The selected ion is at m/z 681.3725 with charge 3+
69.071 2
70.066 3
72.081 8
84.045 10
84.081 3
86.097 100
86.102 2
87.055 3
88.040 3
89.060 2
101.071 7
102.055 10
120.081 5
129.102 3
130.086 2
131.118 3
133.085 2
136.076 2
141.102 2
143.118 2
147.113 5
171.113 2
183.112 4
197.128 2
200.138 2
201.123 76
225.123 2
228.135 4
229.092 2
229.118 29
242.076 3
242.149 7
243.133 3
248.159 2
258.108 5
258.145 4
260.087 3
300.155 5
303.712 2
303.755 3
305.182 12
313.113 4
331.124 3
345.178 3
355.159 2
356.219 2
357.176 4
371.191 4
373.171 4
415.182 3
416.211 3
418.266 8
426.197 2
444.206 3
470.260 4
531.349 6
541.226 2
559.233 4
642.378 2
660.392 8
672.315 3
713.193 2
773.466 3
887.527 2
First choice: DLADSGILQELNIELLGTK
Confidence: confident, 99%
Modifications: none; Chemical formula: C89H152N22O32; Monoisotopic mass: 2041.0943 Da; Intensity explained: 86%; Backbone bonds with an ion: 13 of 18; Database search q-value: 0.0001; Protein: Carbamoyl phosphate synthase large chain (carB, A0ABM9MYW1); Species: Fructobacillus tropaeoli; Order not shown by the fragments: D1-L2, S5-G6, L8-L11
Labelled peaks:
immonium E-H2O 84.045
immonium K-NH3 84.081
immonium L/I 86.097
immonium N 87.055
a1 88.040
immonium Q 101.071
immonium E 102.055
y1-H2O 129.102
y1-NH3 130.086
internal GI-CO 143.118
y1 147.113
internal GI 171.113
internal LN-CO 200.138
a2 201.123
internal EL-H2O 225.123
internal LN 228.135
b2 229.118
internal DSG-H2O 242.076
internal LQ 242.149
internal EL 243.133
y2 248.159
internal QE 258.108
internal SGI 258.145
internal DSG 260.087
b3 300.155
y3 305.182
internal ADSG 331.124
internal IEL 356.219
internal ELN 357.176
internal LQE 371.191
internal DSGI 373.171
b4 415.182
y4 418.266
internal ELNI 470.260
y5 531.349
b6-H2O 541.226
b6 559.233
y6-H2O 642.378
y6 660.392
b7 672.315
y7 773.466
y8 887.527

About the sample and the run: The analysed material came from Fructobacillus tropaeoli. Conditions of this sample: strain: CRL 2034; material: cell-free extract; medium: MRSf; time: 24 h growth; extract: size-exclusion chromatography selenium peak fraction, trypsin digest. Proteins were digested with trypsin. Peptides were fragmented with HCD and the spectra were recorded on Q Exactive HF.